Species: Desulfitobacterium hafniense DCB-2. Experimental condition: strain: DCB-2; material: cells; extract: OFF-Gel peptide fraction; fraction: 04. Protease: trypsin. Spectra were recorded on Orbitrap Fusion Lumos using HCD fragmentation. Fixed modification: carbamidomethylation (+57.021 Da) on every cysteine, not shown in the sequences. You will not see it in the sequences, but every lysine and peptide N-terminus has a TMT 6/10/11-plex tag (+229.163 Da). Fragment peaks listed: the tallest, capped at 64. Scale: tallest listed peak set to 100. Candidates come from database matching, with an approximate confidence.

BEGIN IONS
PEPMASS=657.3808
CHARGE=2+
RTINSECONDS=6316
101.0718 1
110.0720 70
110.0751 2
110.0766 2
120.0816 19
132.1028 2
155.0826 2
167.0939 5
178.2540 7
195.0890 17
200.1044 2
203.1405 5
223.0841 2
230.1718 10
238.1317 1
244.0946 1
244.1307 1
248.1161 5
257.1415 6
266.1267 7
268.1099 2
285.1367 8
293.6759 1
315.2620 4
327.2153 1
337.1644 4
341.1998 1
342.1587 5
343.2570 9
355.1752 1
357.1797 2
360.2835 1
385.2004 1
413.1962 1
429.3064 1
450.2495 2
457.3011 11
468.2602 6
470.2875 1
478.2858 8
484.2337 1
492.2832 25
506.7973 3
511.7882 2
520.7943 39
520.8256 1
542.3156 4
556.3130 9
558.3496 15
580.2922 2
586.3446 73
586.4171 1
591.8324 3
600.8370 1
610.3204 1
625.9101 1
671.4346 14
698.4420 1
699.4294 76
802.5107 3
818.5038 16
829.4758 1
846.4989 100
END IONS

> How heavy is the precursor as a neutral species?
It comes to 1312.747 Da, via (m/z − 1.00728) × 2.

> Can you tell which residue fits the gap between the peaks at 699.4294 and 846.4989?
Gap 147.0695: phenylalanine (F), residue mass 147.0684.

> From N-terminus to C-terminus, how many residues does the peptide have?
Residue count: 10.

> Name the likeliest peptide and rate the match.
LNEIFHGAAL (very strong, 99%)

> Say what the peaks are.
132.1028 y1+, 203.1405 y2+, 468.2602 y5+, 343.2570 b1+, 457.3011 b2+, 586.3446 b3+, 699.4294 b4+, 846.4989 b5+, 492.2832 b6++, 520.7943 b7++, 556.3130 b8++, 591.8324 b9++, 829.4758 b5-NH3+, 511.7882 b7-H2O++, 315.2620 a1+, 429.3064 a2+, 558.3496 a3+, 671.4346 a4+, 818.5038 a5+, 167.0939 internal HG-CO, 195.0890 internal HG, 200.1044 internal GAA, 244.0946 internal NE, 257.1415 internal FH-CO, 266.1267 internal HGA, 285.1367 internal FH, 337.1644 internal HGAA, 342.1587 internal FHG, 357.1797 internal NEI, 413.1962 internal FHGA, 110.0720 imm. H, 120.0816 imm. F, 230.1718 cleaved tag

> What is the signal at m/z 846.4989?
The peak at m/z 846.4989 belongs to b5+, i.e. the first 5 residues (LNEIF), charge 1+.

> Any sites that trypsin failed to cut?
No, none.

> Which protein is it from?
ATP synthase subunit a (atpB, B8FZ40), residues 111 to 120.

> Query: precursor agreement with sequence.
The theoretical value, m/z 657.3744, yields a relative error of +9.8 ppm.